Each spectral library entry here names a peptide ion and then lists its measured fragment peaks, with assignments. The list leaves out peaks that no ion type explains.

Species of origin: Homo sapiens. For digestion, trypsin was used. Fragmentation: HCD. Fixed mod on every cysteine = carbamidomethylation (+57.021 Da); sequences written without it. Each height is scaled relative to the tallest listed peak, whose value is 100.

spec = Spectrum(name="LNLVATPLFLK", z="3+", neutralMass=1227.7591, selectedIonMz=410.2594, peaks=[
    (120.081,28,"Imm-F"),
    (129.102,28,"y1-H2O"),
    (130.086,28,"y1-NH3"),
    (147.113,44,"y1"),
    (183.149,38,"PL-CO internal"),
    (185.165,11,"LV-CO internal"),
    (200.140,32,"a2"),
    (211.109,9,"b2-NH3"),
    (211.145,55,"PL internal"),
    (213.158,7,"LV internal"),
    (228.134,90,"b2"),
    (233.165,12,"LF-CO internal"),
    (260.196,42,"y2"),
    (261.159,11,"LF internal"),
    (309.204,69,"y5++"),
    (327.203,25,"NLV internal"),
    (341.218,60,"b3"),
    (358.213,59,"PLF internal"),
    (398.238,12,"NLVA internal"),
    (407.264,57,"y3"),
    (440.287,11,"b4"),
    (471.297,9,"PLFL internal"),
    (511.327,10,"b5"),
    (520.349,36,"y4"),
    (617.402,100,"y5"),
    (771.472,16,"y7-H2O")
])
Conf.: 99%

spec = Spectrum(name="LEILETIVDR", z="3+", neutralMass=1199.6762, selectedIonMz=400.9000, peaks=[
    (175.120,26,"y1"),
    (199.181,3,"IL-CO internal"),
    (215.140,66,"a2"),
    (225.124,5,"b2-H2O"),
    (227.177,3,"IL internal"),
    (243.135,100,"b2"),
    (273.122,3,"y2-NH3"),
    (290.147,8,"y2"),
    (356.220,20,"b3"),
    (389.216,56,"y3"),
    (502.299,14,"y4"),
    (603.346,5,"y5"),
    (714.387,3,"y6-H2O"),
    (827.466,3,"y7-H2O")
])
Conf.: 99%

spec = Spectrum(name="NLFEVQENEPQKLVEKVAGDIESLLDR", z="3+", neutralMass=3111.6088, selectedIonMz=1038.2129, peaks=[
    (120.080,34,"Imm-F"),
    (175.119,40,"y1"),
    (200.139,100,"a2"),
    (226.118,17,"PQ internal"),
    (228.134,79,"b2"),
    (240.133,19,"EK-H2O internal"),
    (244.093,11,"EN internal"),
    (249.123,14,"FE-CO internal"),
    (258.146,7,"EK internal"),
    (277.118,41,"FE internal"),
    (354.212,29,"PQK internal"),
    (357.193,11,"b3-H2O"),
    (358.177,11,"b3-NH3"),
    (375.202,57,"b3"),
    (376.186,13,"FEV internal"),
    (390.203,8,"LFE internal"),
    (467.299,16,"PQKL internal"),
    (476.251,9,"a4"),
    (487.219,11,"b4-NH3"),
    (504.244,49,"b4"),
    (566.367,9,"PQKLV internal"),
    (603.312,8,"b5"),
    (603.348,20,"y5"),
    (695.412,15,"PQKLVE internal"),
    (732.392,15,"y6"),
    (845.470,38,"y7"),
    (1005.565,33,"y18++"),
    (1017.516,49,"y9"),
    (1088.555,87,"y10"),
    (1127.116,12,"y20++"),
    (1187.621,38,"y11"),
    (1191.632,21,"y21++"),
    (1246.654,8,"b22-H2O++"),
    (1247.144,26,"b22-NH3++"),
    (1255.655,23,"b22++"),
    (1296.695,9,"y23-NH3++"),
    (1305.191,28,"y23++"),
    (1315.723,26,"y12"),
    (1369.732,11,"y24++"),
    (1426.765,7,"y13-H2O"),
    (1434.750,8,"y25-NH3++"),
    (1443.255,15,"y25++"),
    (1444.754,38,"y13"),
    (1543.829,19,"y14"),
    (1656.933,14,"y15")
])
Conf.: 99%

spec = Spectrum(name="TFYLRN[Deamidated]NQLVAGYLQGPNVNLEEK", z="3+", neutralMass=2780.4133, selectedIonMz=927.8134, peaks=[
    (101.071,8,"Imm-Q"),
    (120.081,39,"Imm-F"),
    (129.102,14,"y1-H2O"),
    (130.086,14,"y1-NH3"),
    (136.076,100,"Imm-Y"),
    (147.113,21,"y1"),
    (186.124,46,"NV-CO internal"),
    (214.119,19,"NV internal"),
    (221.128,13,"a2"),
    (228.134,15,"NL internal"),
    (249.124,8,"b2"),
    (292.129,8,"AGY internal"),
    (519.755,19,"b8++"),
    (576.298,14,"b9++"),
    (632.326,28,"y5"),
    (796.399,19,"b6"),
    (942.491,43,"y8"),
    (999.508,90,"y9"),
    (1038.502,33,"b8"),
    (1110.542,41,"y10-NH3"),
    (1127.568,21,"y10"),
    (1151.580,26,"b9"),
    (1240.649,16,"y11"),
    (1250.651,23,"b10"),
    (1321.679,17,"b11"),
    (1378.710,27,"b12"),
    (1460.739,13,"y13"),
    (1541.772,13,"b13")
])
Conf.: 90%